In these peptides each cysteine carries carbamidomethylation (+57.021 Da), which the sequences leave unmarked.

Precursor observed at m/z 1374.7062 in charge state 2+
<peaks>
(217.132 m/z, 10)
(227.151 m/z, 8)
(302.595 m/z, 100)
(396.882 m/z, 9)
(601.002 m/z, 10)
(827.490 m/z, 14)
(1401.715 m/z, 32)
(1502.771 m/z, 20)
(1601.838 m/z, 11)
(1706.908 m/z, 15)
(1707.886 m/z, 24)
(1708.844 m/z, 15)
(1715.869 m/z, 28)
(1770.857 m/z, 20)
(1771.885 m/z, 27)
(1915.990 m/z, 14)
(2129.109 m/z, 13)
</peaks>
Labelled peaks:
1401.72  y13
1502.77  y14
1601.84  y15
1715.87  y16
1915.99  y18
Likeliest peptide: LSQTSSQTTVNVTPELVFDDVAAVAR (weak)
Precursor neutral mass: 2747.398 Da

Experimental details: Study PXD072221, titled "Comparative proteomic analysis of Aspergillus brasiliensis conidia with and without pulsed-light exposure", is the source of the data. Species: Aspergillus brasiliensis CBS 101740. Recorded for this sample: strain: CBS 101740; material: conidia; treatment: untreated control; dose: 0 J/cm2. Peptides were produced with trypsin as the protease. Which instrument? Q Exactive HF.